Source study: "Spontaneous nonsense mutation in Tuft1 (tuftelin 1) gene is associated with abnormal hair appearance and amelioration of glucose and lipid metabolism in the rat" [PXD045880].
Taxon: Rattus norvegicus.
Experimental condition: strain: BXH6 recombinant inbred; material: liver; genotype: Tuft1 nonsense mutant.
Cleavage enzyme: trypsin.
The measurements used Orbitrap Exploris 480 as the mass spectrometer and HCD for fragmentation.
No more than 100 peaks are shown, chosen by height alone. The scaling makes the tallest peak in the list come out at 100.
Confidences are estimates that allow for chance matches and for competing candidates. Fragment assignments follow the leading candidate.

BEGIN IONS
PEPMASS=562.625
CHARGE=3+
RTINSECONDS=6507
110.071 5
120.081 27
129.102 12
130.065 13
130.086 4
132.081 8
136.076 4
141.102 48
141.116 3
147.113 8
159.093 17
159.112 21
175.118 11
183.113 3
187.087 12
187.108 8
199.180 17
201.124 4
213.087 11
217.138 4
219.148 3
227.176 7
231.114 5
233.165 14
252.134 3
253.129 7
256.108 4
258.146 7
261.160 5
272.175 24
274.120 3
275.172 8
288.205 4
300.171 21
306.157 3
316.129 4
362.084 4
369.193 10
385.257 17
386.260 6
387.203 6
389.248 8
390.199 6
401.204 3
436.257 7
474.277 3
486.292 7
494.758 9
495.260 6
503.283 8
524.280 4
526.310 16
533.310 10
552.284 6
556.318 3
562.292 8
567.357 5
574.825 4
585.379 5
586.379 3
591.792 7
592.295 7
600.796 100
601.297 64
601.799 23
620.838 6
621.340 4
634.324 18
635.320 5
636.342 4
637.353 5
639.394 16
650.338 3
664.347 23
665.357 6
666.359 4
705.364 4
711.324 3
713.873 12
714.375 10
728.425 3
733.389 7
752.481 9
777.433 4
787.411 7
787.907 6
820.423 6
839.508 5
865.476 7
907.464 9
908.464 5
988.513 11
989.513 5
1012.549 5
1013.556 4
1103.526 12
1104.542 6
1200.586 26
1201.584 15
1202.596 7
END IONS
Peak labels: H immonium (110.071), W immonium (159.093), y(1) (175.118), a(2) (272.175), y(2) (288.205), b(2) (300.171), int. PDC(mmts) (362.084), b(3)-H2O (369.193), b(3) (387.203), y(3) (389.248), y(8)²⁺ (494.758), y(8)²⁺ M+1 (495.260), y(4) (526.310), y(10)-H2O²⁺ (591.792), y(10)-H2O²⁺ M+1 (592.295), y(10)²⁺ (600.796), y(10)²⁺ M+1 (601.297), y(10)²⁺ M+2 (601.799), y(5) (639.394), y(11)²⁺ (650.338), y(6) (752.481), y(7) (839.508), y(8) (988.513), y(8) M+1 (989.513), y(9) (1103.526), y(10) (1200.586), y(10) M+1 (1201.584), y(10) M+2 (1202.596)
Shortlist:
1. LWSVPDC(mmts)SLLHTLR [confident]
Modified residues: methylthio (MMTS) blocking on C7
Molecular formula: C75H120N20O20S2
Explained intensity: 45%
Measured neutral mass: 1684.853 Da
Order not fixed by the main ion series: L1-W2
Probable second peptide in the scan: IFWEVFHELPLEK, charge 3, m/z 562.97; its peaks: y(1) (147.113), b(2) (261.160), y(4) (486.292), y(6) (728.425), y(7) (865.476), y(8) (1012.549)